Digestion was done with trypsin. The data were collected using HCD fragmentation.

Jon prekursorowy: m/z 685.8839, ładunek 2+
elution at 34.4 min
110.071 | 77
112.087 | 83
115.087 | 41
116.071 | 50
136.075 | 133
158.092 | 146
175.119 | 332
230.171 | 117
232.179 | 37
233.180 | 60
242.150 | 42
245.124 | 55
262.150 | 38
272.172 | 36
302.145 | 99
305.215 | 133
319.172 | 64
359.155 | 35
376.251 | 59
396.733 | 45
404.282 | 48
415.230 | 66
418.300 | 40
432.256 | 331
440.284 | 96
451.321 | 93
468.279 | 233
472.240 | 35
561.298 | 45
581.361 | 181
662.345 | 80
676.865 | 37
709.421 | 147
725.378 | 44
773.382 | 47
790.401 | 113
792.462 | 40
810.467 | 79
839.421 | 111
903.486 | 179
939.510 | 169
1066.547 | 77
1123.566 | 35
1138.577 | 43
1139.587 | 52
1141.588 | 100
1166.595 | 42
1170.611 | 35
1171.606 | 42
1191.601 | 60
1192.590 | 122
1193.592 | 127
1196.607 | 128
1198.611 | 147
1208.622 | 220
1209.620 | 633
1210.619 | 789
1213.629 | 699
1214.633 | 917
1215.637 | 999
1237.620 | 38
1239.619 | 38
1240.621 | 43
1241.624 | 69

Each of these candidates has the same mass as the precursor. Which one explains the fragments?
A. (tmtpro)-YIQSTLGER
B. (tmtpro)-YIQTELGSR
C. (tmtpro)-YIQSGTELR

Choose B, (tmtpro)-YIQTELGSR. Matching the b and y ions to the spectrum gives 7 for A, 13 for B and 7 for C.

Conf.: near certain, 99%
Marked peaks:
112.087	Imm-R-17
136.075	Imm-Y
158.092	y1-17
175.119	y1
245.124	y2-17
262.150	y2
302.145	y3-17
305.215	cleaved tag
319.172	y3
359.155	internal QTE
415.230	y4-17
432.256	y4
440.284	a1
468.279	b1
472.240	internal IQTE
561.298	y5
581.361	b2
662.345	y6
709.421	b3
773.382	y7-17
790.401	y7
792.462	b4-18
810.467	b4
903.486	y8
939.510	b5